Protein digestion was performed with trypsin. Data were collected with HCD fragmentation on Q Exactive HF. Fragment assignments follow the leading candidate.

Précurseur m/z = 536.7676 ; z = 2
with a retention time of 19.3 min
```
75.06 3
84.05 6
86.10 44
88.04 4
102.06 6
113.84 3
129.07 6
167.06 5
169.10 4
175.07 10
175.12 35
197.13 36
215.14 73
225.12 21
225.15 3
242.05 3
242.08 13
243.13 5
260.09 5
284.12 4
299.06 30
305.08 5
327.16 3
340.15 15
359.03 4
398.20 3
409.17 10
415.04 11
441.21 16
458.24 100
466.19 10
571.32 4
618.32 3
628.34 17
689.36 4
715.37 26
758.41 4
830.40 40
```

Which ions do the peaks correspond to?
175.12 is y1 | 458.24 is y4 | 571.32 is y5 | 628.34 is y6 | 715.37 is y7 | 830.40 is y8 | 243.13 is b2 | 441.21 is y4-NH3 | 225.12 is b2-H2O | 340.15 is b3-H2O | 102.06 is a1 | 215.14 is a2 | 169.10 is internal PA | 242.08 is internal DSG-H2O | 260.09 is internal DSG | 284.12 is internal PAD | 84.05 is Imm-E-H2O | 86.10 is Imm-L/I | 88.04 is Imm-D

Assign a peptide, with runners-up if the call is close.
EIDSGIPADR
Certainty: 0.99

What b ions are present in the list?
b2.

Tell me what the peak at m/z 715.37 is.
Peak at m/z 715.37, assigned y7: the last 7 residues (SGIPADR), charge 1+.

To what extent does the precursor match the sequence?
Calculation gives m/z 536.7671, hence an error of +0.9 ppm.